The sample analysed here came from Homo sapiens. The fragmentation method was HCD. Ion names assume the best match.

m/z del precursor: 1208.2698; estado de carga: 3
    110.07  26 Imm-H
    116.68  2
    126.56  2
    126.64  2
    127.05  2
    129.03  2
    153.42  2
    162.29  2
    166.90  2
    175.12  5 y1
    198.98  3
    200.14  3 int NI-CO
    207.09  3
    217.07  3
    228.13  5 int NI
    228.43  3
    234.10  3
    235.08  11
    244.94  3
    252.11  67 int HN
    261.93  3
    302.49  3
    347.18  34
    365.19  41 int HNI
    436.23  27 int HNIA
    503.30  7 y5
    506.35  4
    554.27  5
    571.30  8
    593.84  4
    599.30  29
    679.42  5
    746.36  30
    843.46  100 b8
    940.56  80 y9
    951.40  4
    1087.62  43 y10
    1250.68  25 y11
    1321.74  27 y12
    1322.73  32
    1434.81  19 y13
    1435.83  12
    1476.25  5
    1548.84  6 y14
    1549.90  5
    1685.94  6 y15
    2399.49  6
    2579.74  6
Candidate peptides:
1. [Acetyl]-PGSSVLFLC[Carbamidomethyl]DMQEKFRHNIAYFPQIVSVAAR	90%
PTMs: acetylation on the N-terminus and carbamidomethylation on C9
Error: -9.6 ppm
Cleavages seen: 10 of 30
Residues the ladder does not order: P1-L8, C9-R16, P23-V26, S27-A30